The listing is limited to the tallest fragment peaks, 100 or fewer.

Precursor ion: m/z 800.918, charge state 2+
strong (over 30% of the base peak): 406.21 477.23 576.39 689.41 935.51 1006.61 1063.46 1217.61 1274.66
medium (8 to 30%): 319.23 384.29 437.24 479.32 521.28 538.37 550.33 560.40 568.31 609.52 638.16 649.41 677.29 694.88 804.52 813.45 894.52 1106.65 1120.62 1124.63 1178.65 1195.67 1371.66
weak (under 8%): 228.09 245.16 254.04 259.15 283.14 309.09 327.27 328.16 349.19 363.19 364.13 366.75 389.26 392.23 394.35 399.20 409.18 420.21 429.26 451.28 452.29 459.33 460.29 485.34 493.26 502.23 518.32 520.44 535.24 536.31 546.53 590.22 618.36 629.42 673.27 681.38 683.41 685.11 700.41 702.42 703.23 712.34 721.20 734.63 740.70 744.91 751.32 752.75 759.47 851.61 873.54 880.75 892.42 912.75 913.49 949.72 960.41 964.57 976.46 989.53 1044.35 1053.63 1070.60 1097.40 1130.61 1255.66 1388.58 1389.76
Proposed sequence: LVNGPGGAMDLVASGSR
Conf.: 0.99
Molecular formula: C66H113N21O23S
Monoisotopic mass: 1599.8039 Da
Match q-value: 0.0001
Source protein: Succinyl-CoA:3-ketoacid-coenzyme A transferase (CGC20_10225, A0A3Q8IMK1)
Species: Leishmania donovani
Observed mass: 1599.821 Da
Fragment assignments:
- y3, 319.23
- y4, 406.21
- y5, 477.23
- y6, 576.39
- y7, 689.41
- y8, 804.52
- y9, 935.51
- y10, 1006.61
- y11, 1063.46
- y12, 1120.62
- y13, 1217.61
- y13^2+, 609.52
- y14, 1274.66
- y14^2+, 638.16
- y15^2+, 694.88
- b3, 327.27
- b4, 384.29
- b6, 538.37
- b12, 1124.63
- b13, 1195.67
- y2-NH3, 245.16
- y4-NH3, 389.26
- y5-NH3, 460.29
- y10-NH3, 989.53
- y15-NH3, 1371.66
- b6-NH3, 521.28
- b8-NH3, 649.41
- b10-H2O, 894.52
- b12-H2O, 1106.65
- b13-NH3, 1178.65

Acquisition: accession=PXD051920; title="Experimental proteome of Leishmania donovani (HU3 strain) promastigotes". The sample comes from Leishmania donovani. Deep proteome profiling of Leishmania donovani HU3 promastigotes used for proteogenomic re-annotation of the genome, including new protein-coding genes, N-terminal extensions and post-translational modifications. A single cultured sample was digested by different procedures (S-Trap or in-gel, trypsin or chymotrypsin) and analysed by LC-MS/MS; there are no experimental groups. Experimental condition: strain: HU3; material: promastigote cells; time: mid-logarithmic growth phase; medium: RPMI with 10% fetal bovine serum and hemin. Cleaved with trypsin. The measurements were made on LTQ Orbitrap Velos. Fragment tolerance: 0.5 m/z.